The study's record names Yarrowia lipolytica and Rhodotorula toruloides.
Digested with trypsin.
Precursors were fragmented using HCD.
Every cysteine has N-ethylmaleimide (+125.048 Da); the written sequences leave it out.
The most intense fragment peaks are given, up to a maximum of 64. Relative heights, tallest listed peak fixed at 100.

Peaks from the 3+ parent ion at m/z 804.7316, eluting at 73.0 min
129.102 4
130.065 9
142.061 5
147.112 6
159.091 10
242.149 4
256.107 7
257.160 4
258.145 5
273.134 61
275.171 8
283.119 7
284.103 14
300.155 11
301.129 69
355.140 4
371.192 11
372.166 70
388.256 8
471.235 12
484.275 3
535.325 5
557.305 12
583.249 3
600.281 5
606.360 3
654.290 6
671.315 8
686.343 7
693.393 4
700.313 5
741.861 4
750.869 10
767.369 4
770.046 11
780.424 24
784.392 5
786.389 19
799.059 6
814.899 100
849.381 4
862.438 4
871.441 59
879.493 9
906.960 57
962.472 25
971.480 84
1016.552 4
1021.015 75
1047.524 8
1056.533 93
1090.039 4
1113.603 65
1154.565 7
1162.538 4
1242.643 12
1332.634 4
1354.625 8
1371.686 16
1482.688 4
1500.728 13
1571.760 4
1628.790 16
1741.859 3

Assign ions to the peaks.
129.102 -> y1-18; 147.112 -> y1; 159.091 -> W immonium; 242.149 -> int(LQ); 257.160 -> y2-18; 258.145 -> y2-17; 273.134 -> a2; 275.171 -> y2; 283.119 -> b2-18; 284.103 -> b2-17; 300.155 -> int(AVE); 301.129 -> b2; 355.140 -> b3-17; 371.192 -> int(AVEA); 372.166 -> b3; 388.256 -> y3; 471.235 -> b4; 535.325 -> y4; 557.305 -> y10^2; 583.249 -> b5-17; 600.281 -> b5; 606.360 -> y5; 654.290 -> b6-17; 671.315 -> b6; 686.343 -> y12^2; 693.393 -> y6; 741.861 -> y13-18^2; 750.869 -> y13^2; 767.369 -> b7-17; 780.424 -> y7; 784.392 -> b7; 786.389 -> y14^2; 799.059 -> precursor-17^3; 814.899 -> y15^2; 862.438 -> y16-18^2; 871.441 -> y16^2; 879.493 -> y8; 906.960 -> y17^2; 962.472 -> y18-18^2; 971.480 -> y18^2; 1016.552 -> y9; 1021.015 -> y19^2; 1047.524 -> y20-18^2; 1056.533 -> y20^2; 1113.603 -> y10; 1242.643 -> y11; 1371.686 -> y12; 1500.728 -> y13; 1571.760 -> y14; 1628.790 -> y15; 1741.859 -> y16

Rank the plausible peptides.
NWAVEALGAEEEPHVSSAFLQK
Estimated confidence: 0.99
Next best: none

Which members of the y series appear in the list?
y1, y2, y3, y4, y5, y6, y7, y8, y9, y10, y11, y12, y13, y14, y15, y16, y17, y18, y19 and y20.

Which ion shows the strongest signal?
m/z 814.899 is identified as y15^2, representing the last 15 residues (GAEEEPHVSSAFLQK), charge 2+.